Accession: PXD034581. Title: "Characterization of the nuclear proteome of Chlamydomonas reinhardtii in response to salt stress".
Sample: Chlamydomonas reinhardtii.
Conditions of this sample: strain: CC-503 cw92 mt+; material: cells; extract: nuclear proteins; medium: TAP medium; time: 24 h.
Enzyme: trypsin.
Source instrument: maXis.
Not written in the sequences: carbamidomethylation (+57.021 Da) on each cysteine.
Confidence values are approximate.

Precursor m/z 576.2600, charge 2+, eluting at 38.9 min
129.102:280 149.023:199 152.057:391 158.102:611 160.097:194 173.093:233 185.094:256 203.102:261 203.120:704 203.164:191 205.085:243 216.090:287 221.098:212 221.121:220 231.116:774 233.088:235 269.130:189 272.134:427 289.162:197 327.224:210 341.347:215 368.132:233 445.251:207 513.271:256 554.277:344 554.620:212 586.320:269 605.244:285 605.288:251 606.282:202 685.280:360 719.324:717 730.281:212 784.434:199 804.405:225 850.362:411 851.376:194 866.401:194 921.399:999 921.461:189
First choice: MVAMNCGVNR
Probability: 99%
PTMs: only the fixed ones
Monoisotopic mass: 1150.5046 Da
Error: +0.8 ppm
Cleavages seen: 6 of 9
Organism: Chlamydomonas reinhardtii
Measured neutral mass: 1150.505 Da
Matched peaks: y8 at 921.399, b2 at 231.116, y6 at 719.324, a2 at 203.120, y2-NH3 at 272.134, y7 at 850.362, y5 at 605.288, y4 at 445.251, y2 at 289.162